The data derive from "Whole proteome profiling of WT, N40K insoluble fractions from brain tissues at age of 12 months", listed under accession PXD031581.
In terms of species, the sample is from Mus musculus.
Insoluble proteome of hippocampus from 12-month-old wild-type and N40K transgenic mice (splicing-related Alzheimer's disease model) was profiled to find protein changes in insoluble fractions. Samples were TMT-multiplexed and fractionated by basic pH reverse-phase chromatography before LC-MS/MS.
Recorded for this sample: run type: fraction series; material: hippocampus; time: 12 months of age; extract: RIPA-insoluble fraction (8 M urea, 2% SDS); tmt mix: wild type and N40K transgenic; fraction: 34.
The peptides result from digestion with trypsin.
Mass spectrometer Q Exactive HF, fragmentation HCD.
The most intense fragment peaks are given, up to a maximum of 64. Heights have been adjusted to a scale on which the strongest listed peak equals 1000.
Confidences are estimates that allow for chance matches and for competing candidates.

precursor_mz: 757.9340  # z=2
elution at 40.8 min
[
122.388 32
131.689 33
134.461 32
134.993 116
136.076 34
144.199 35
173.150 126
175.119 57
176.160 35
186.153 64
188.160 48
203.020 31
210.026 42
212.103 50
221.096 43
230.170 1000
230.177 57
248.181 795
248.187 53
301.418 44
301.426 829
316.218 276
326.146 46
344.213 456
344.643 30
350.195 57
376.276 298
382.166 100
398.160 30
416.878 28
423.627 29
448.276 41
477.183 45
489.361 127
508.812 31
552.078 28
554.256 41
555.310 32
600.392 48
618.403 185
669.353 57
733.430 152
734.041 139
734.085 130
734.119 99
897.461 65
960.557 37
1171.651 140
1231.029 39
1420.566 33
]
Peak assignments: 376.276 [y1 +K[TMT6plex]]; 489.361 [y2 +I]; 618.403 [y3 +E]; 733.430 [y4 +D]; 960.557 [y6 +NL]; 1171.651 [y8 +PN]; 344.213 [b1 +[TMT6plex]-N]; 555.310 [b3 +PN]; 669.353 [b4 +N]; 897.461 [b6 +LD]; 600.392 [y3-H2O]; 316.218 [a1]; 326.146 [PNN internal]; 554.256 [PNNLD internal]; 230.170 [tag ion]
Call: [TMT6plex]-NPNNLDEIK[TMT6plex] (0.99)
Modifications: a TMT 6/10/11-plex tag on the N-terminus and a TMT 6/10/11-plex tag on K9; Precursor mass error: +1.9 ppm; Intensity explained: 46%; Cleavages seen: 7 of 8; Protein: Centrosome-associated protein 350 (Cep350, E9Q309); Residues: 2992-3000; Order not shown by the fragments: P2-N3